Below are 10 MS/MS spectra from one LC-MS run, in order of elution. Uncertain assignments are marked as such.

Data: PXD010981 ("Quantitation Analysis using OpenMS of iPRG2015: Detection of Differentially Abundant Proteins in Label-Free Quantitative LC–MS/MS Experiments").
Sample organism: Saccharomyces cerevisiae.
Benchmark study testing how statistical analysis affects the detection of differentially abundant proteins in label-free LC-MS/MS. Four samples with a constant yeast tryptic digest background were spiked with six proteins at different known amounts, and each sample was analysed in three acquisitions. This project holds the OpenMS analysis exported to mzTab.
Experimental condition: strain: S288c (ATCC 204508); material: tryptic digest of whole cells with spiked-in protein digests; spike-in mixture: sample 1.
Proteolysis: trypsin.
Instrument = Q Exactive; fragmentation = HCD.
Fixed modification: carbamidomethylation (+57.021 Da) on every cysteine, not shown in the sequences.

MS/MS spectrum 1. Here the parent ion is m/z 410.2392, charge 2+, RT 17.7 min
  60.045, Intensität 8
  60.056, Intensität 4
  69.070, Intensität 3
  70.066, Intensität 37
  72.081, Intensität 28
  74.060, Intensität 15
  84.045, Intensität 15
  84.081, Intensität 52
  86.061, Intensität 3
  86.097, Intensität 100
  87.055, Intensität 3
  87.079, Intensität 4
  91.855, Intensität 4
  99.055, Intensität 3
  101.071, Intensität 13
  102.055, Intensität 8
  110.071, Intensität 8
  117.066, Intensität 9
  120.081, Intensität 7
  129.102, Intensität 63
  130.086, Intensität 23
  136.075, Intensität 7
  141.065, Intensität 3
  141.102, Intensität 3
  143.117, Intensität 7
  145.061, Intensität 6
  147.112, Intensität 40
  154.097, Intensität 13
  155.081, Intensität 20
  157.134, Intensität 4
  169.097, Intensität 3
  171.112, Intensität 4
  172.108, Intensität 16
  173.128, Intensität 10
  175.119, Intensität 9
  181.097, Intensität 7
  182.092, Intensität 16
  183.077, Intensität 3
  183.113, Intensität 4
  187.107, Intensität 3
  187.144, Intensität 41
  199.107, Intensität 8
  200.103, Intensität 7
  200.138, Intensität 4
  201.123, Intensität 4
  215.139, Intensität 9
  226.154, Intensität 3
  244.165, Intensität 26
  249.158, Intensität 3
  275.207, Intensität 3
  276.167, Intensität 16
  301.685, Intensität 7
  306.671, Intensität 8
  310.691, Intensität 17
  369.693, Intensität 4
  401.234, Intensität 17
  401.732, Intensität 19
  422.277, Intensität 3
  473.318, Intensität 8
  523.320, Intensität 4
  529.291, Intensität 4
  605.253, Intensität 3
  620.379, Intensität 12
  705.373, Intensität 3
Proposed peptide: QAPTFKK
P(correct): 99%
Alternative assignments: nothing close
Calculated monoisotopic mass: 818.4650 Da | Precursor mass error: -1.5 ppm | Share of listed intensity explained: 47% | Cleavages seen: 5 of 6 | Protein match: Peroxiredoxin TSA1 (TSA1, P34760) | Taxon: Saccharomyces cerevisiae | Stretches of unproven order: Q1-A2
Marked peaks: 70.07 is Imm-P; 74.06 is Imm-T; 84.05 is Imm-Q-NH3; 84.08 is Imm-K-NH3; 101.07 is a1; 120.08 is Imm-F; 129.10 is y1-H2O; 130.09 is y1-NH3; 147.11 is y1; 172.11 is a2; 182.09 is b2-H2O; 183.08 is b2-NH3; 200.10 is b2; 275.21 is y2; 301.69 is y5-H2O^2; 310.69 is y5^2; 401.23 is prec-H2O^2; 401.73 is prec-NH3^2; 422.28 is y3; 523.32 is y4; 620.38 is y5

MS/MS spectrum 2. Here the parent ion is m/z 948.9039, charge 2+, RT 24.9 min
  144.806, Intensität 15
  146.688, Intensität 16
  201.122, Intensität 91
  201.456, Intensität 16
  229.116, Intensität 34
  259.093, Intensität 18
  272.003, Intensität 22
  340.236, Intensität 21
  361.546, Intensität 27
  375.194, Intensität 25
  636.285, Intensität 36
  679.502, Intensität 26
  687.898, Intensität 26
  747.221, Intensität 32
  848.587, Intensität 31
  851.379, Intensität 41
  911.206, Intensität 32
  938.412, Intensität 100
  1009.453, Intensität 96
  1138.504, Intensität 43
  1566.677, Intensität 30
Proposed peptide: DIEEGTNEASSQSSSNNK
P(correct): 90%
Alternative assignments: nothing close
Calculated monoisotopic mass: 1895.7981 Da | Precursor mass error: -2.5 ppm | Share of listed intensity explained: 60% | Cleavages seen: 7 of 17 | Protein match: Large ribosomal subunit protein mL50 (MRPL13, Q02204) | Taxon: Saccharomyces cerevisiae | Stretches of unproven order: D1-I2, E3-N7, S11-Q12, N16-K18
Marked peaks: 201.12 is a2; 229.12 is b2; 375.19 is y3; 636.29 is y6; 851.38 is y8; 938.41 is y9; 1009.45 is y10; 1138.50 is y11

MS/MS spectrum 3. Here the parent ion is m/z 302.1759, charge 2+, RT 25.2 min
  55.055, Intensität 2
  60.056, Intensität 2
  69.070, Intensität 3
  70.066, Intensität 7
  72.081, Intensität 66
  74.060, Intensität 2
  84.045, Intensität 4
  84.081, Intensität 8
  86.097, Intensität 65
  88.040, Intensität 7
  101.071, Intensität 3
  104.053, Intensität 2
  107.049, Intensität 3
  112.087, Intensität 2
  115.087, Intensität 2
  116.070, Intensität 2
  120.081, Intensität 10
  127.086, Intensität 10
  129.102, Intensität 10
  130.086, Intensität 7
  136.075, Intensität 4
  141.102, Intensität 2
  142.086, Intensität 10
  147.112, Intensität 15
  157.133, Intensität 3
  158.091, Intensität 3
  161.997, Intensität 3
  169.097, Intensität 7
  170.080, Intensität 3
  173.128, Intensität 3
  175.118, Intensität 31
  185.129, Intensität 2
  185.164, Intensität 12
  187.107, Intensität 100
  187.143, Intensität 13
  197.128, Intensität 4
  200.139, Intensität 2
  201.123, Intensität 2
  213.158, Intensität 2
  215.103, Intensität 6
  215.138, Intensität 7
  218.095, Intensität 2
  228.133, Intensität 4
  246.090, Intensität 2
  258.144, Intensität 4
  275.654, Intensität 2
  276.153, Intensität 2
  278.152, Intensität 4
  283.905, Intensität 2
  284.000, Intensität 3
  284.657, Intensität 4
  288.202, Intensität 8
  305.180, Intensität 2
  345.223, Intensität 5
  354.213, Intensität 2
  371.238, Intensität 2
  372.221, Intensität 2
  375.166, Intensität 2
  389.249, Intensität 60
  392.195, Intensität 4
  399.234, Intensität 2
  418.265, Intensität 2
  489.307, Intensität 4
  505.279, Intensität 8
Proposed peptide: VSAAAGK
P(correct): 65%
Alternative assignments: none of these [35%]
Marked peaks: 72.08 is Imm-V; 84.08 is Imm-K-NH3; 129.10 is y1-H2O; 130.09 is y1-NH3; 147.11 is y1; 169.10 is b2-H2O; 187.11 is b2; 258.14 is b3

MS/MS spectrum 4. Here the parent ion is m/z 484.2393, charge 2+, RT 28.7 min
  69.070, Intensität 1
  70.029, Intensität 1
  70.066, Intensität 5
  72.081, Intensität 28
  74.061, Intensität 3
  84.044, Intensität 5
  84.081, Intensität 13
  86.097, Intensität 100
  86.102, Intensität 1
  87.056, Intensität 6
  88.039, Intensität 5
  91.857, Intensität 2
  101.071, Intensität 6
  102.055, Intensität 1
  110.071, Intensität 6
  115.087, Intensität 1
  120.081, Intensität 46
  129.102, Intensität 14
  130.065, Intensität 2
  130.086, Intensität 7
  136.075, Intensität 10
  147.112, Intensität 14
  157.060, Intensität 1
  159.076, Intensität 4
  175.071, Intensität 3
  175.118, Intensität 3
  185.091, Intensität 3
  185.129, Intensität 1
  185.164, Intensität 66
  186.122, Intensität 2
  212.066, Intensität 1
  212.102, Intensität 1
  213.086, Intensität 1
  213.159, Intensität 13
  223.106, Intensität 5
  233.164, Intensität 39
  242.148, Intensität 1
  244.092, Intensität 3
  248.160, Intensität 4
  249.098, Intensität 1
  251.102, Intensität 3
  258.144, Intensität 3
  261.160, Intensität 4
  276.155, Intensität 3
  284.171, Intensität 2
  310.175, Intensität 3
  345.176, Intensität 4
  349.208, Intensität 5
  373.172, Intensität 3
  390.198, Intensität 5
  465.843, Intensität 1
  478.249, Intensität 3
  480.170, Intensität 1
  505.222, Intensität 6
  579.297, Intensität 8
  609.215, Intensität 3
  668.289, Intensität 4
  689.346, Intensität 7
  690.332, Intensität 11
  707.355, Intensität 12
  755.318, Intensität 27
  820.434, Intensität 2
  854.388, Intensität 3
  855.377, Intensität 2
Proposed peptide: LVSYDNEK
P(correct): 99%
Alternative assignments: nothing close
Calculated monoisotopic mass: 966.4658 Da | Precursor mass error: -1.8 ppm | Share of listed intensity explained: 63% | Cleavages seen: 7 of 7 | Protein match: Actin cytoskeleton-regulatory complex protein SLA1 (SLA1, P32790) | Taxon: Saccharomyces cerevisiae | Stretches of unproven order: none
Marked peaks: 72.08 is Imm-V; 84.04 is Imm-E-H2O; 84.08 is Imm-K-NH3; 86.10 is Imm-L/I; 87.06 is Imm-N; 88.04 is Imm-D; 102.06 is Imm-E; 129.10 is y1-H2O; 130.09 is y1-NH3; 136.08 is Imm-Y; 147.11 is y1; 185.16 is a2; 213.16 is b2; 223.11 is int(SY-CO); 244.09 is int(NE); 251.10 is int(SY); 258.14 is y2-H2O; 276.16 is y2; 373.17 is y3-NH3; 390.20 is y3; 480.17 is int(SYDN); 505.22 is y4; 668.29 is y5; 755.32 is y6; 854.39 is y7
Another precursor seems to contribute: FIQTETTK (2+), giving 248.16 is y2; 261.16 is b2; 349.21 is y3; 478.25 is y4; 579.30 is y5; 707.36 is y6; 820.43 is y7

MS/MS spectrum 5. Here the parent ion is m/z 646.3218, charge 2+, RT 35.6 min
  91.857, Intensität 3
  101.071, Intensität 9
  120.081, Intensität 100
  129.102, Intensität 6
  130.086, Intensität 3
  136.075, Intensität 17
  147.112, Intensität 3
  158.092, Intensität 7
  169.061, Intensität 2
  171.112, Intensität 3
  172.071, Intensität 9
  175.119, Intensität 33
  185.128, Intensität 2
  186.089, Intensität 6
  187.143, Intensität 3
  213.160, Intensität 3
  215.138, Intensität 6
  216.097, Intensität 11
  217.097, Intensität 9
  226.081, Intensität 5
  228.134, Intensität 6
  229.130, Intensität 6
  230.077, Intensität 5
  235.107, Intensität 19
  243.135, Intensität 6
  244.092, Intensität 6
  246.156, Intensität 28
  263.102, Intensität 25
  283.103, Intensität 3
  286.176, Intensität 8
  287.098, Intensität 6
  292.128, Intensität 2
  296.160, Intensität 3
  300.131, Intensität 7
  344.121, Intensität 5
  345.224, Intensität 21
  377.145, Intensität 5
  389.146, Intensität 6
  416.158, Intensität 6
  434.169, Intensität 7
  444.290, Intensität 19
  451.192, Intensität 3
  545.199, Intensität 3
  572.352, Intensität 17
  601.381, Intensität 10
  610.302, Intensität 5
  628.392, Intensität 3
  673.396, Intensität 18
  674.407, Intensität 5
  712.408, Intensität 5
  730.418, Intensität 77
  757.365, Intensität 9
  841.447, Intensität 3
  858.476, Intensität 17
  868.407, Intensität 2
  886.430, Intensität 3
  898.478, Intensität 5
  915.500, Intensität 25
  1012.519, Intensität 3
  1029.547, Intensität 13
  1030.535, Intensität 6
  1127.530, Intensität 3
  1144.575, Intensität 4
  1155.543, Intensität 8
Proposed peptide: FDNGQGTQVVAR
P(correct): 99%
Alternative assignments: nothing close
Calculated monoisotopic mass: 1290.6317 Da | Precursor mass error: -2.0 ppm | Share of listed intensity explained: 76% | Cleavages seen: 11 of 11 | Protein match: Cell division control protein 12 (CDC12, P32468) | Taxon: Saccharomyces cerevisiae | Stretches of unproven order: none
Marked peaks: 101.07 is Imm-Q; 120.08 is Imm-F; 158.09 is y1-NH3; 171.11 is int(VA); 172.07 is int(NG); 175.12 is y1; 186.09 is int(GQ); 228.13 is int(QV); 229.13 is y2-NH3; 230.08 is int(DN); 235.11 is a2; 246.16 is y2; 263.10 is b2; 287.10 is int(DNG); 300.13 is int(NGQ); 345.22 is y3; 377.15 is b3; 416.16 is b4-H2O; 434.17 is b4; 444.29 is y4; 545.20 is b5-NH3; 572.35 is y5; 673.40 is y6; 712.41 is y7-H2O; 730.42 is y7; 841.45 is y8-NH3; 858.48 is y8; 898.48 is y9-NH3; 915.50 is y9; 1012.52 is y10-NH3; 1029.55 is y10; 1127.53 is y11-NH3; 1144.58 is y11

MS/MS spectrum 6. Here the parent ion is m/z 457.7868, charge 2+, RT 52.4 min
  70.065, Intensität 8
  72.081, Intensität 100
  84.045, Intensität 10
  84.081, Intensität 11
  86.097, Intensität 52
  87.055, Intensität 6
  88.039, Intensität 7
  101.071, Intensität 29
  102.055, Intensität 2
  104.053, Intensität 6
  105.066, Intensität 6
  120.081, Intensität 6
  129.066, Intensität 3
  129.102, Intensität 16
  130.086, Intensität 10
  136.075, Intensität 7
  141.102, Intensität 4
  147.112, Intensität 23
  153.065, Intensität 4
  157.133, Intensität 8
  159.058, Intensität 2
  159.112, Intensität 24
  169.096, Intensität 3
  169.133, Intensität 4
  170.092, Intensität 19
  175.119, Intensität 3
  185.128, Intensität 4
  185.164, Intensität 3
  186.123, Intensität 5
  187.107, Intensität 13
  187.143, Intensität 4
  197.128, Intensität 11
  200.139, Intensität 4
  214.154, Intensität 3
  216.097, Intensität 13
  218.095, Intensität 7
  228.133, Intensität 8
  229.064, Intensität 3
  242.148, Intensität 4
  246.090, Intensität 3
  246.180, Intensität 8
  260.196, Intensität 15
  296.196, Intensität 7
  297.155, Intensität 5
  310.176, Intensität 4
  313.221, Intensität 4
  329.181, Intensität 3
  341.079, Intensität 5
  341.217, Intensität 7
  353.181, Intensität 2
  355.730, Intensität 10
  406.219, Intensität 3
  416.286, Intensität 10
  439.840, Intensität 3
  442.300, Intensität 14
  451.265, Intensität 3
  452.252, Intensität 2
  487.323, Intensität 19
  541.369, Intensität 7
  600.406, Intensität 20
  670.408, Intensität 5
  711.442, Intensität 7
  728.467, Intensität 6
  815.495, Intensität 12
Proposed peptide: VSQIAGVLK
P(correct): 99%
Alternative assignments: nothing close
Calculated monoisotopic mass: 913.5597 Da | Precursor mass error: -0.7 ppm | Share of listed intensity explained: 69% | Cleavages seen: 7 of 8 | Protein match: Acetyl-coenzyme A synthetase 2 (ACS2, P52910) | Taxon: Saccharomyces cerevisiae | Stretches of unproven order: G6-V7
Marked peaks: 72.08 is Imm-V; 84.05 is Imm-Q-NH3; 84.08 is Imm-K-NH3; 86.10 is Imm-L/I; 101.07 is Imm-Q; 129.07 is int(AG); 129.10 is y1-H2O; 130.09 is y1-NH3; 147.11 is y1; 157.13 is int(IA-CO); 159.11 is a2; 169.10 is b2-H2O; 185.13 is int(IA); 187.11 is b2; 214.15 is int(QI-CO); 216.10 is int(SQ); 228.13 is int(AGV); 242.15 is int(QI); 260.20 is y2; 297.16 is b3-H2O; 329.18 is int(SQI); 341.22 is int(IAGV); 416.29 is y4; 487.32 is y5; 600.41 is y6; 711.44 is y7-NH3; 728.47 is y7; 815.50 is y8

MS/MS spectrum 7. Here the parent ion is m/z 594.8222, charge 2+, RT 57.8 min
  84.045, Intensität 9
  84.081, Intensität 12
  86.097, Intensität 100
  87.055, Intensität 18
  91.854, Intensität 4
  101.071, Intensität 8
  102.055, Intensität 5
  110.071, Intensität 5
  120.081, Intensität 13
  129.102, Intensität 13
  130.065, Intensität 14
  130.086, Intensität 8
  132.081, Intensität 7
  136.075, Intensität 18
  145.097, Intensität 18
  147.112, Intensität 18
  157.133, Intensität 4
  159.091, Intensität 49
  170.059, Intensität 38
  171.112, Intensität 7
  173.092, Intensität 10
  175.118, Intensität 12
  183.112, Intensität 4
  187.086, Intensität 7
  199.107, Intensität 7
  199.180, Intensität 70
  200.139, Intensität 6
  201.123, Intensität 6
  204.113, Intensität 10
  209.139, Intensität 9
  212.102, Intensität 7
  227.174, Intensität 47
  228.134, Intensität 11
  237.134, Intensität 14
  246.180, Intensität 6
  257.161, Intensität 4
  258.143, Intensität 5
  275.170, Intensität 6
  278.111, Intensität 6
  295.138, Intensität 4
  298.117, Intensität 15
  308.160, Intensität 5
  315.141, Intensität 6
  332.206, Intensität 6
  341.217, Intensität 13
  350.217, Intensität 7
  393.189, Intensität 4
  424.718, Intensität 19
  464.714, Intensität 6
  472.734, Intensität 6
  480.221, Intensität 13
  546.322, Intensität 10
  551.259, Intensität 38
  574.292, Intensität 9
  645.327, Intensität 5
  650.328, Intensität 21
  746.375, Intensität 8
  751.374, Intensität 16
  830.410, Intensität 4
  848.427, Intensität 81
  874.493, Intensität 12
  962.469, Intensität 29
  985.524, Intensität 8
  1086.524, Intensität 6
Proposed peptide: LLNPTVASSMR
P(correct): 99%
Alternative assignments: nothing close
Calculated monoisotopic mass: 1187.6332 Da | Precursor mass error: -2.9 ppm | Share of listed intensity explained: 57% | Cleavages seen: 8 of 10 | Protein match: eIF-2-alpha kinase activator GCN1 (GCN1, P33892) | Taxon: Saccharomyces cerevisiae | Stretches of unproven order: S9-M10
Marked peaks: 86.10 is Imm-L/I; 87.06 is Imm-N; 171.11 is int(VA); 175.12 is y1; 183.11 is int(TV-H2O); 199.11 is int(PT); 199.18 is a2; 200.14 is int(LN-CO); 201.12 is int(TV); 212.10 is int(NP); 227.17 is b2; 228.13 is int(LN); 258.14 is int(VAS); 341.22 is b3; 393.19 is y3; 424.72 is y8^2; 472.73 is y9-H2O^2; 480.22 is y4; 551.26 is y5; 650.33 is y6; 751.37 is y7; 830.41 is y8-H2O; 848.43 is y8; 962.47 is y9

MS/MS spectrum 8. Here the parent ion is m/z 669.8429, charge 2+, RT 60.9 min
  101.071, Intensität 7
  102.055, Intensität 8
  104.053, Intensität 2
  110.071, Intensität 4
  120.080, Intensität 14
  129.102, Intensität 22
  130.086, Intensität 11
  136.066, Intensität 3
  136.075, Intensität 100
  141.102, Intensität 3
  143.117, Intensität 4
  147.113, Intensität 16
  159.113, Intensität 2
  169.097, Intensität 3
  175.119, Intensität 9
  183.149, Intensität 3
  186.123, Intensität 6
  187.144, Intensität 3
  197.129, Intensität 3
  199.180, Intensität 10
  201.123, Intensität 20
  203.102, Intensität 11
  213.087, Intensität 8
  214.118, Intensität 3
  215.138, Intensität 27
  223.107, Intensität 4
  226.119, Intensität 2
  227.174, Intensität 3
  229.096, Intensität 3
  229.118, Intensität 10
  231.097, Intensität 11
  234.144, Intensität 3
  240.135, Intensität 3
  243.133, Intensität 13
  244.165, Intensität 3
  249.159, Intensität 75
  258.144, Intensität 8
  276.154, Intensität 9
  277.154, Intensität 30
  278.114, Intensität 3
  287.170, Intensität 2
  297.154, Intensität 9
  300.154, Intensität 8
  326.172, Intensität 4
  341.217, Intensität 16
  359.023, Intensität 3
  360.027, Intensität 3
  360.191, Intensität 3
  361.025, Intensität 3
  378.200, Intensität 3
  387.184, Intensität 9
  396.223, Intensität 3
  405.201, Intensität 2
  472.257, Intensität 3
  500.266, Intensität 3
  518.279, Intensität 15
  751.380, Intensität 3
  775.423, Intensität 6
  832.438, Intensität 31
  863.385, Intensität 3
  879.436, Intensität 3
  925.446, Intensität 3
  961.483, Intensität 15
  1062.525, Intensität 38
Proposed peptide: YLTEGGSILEEK
P(correct): 99%
Alternative assignments: nothing close
Calculated monoisotopic mass: 1337.6715 Da | Precursor mass error: -0.2 ppm | Share of listed intensity explained: 76% | Cleavages seen: 8 of 11 | Protein match: Structural maintenance of chromosomes protein 1 (SMC1, P32908) | Taxon: Saccharomyces cerevisiae | Stretches of unproven order: Y1-L2, G6-I8
Marked peaks: 102.06 is Imm-E; 129.10 is y1-H2O; 130.09 is y1-NH3; 136.08 is Imm-Y; 147.11 is y1; 187.14 is int(LT-CO); 197.13 is int(LT-H2O); 199.18 is int(IL-CO); 201.12 is int(SI); 203.10 is int(TE-CO); 213.09 is int(TE-H2O); 215.14 is int(LT); 227.17 is int(IL); 231.10 is int(TE); 243.13 is int(LE); 249.16 is a2; 258.14 is y2-H2O; 276.15 is y2; 277.15 is b2; 360.19 is b3-H2O; 378.20 is b3; 387.18 is y3-H2O; 405.20 is y3; 500.27 is y4-H2O; 518.28 is y4; 775.42 is y7; 832.44 is y8; 961.48 is y9; 1062.53 is y10

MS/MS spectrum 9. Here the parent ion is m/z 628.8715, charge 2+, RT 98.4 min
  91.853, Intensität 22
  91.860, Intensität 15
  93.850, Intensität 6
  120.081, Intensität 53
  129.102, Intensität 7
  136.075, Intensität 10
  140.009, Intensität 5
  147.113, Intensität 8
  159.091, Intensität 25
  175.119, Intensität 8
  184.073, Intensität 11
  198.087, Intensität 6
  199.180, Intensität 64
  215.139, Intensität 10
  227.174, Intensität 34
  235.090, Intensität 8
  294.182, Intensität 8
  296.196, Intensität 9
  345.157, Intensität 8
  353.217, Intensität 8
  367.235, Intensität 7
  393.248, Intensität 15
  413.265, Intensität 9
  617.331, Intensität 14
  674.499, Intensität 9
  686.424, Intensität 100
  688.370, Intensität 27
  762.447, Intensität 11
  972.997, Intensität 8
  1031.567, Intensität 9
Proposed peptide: LLSAWPPVVFK
P(correct): 99%
Alternative assignments: nothing close
Calculated monoisotopic mass: 1255.7329 Da | Precursor mass error: -3.5 ppm | Share of listed intensity explained: 63% | Cleavages seen: 5 of 10 | Protein match: PAN2-PAN3 deadenylation complex catalytic subunit PAN2 (PAN2, P53010) | Taxon: Saccharomyces cerevisiae | Stretches of unproven order: S3-W5, P6-V8
Marked peaks: 120.08 is Imm-F; 129.10 is y1-H2O; 147.11 is y1; 159.09 is Imm-W; 199.18 is a2; 227.17 is b2; 294.18 is y2; 296.20 is b3-H2O; 345.16 is int(SAW); 367.24 is b4-H2O; 393.25 is y3; 686.42 is y6

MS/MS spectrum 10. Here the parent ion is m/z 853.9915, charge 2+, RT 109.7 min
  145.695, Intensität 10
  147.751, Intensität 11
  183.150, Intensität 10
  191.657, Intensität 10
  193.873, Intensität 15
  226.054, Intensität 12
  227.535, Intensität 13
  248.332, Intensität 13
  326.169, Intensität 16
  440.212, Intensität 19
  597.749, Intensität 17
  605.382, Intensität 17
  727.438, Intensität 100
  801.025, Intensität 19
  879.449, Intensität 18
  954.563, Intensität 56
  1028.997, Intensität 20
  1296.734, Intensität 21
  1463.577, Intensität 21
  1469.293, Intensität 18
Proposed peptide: LSPLDNINLPAALLSR
P(correct): 60%
Alternative assignments: none of these [40%]
Marked peaks: 326.17 is int(PLD); 440.21 is int(PLDN); 727.44 is y7; 954.56 is y9; 1296.73 is y12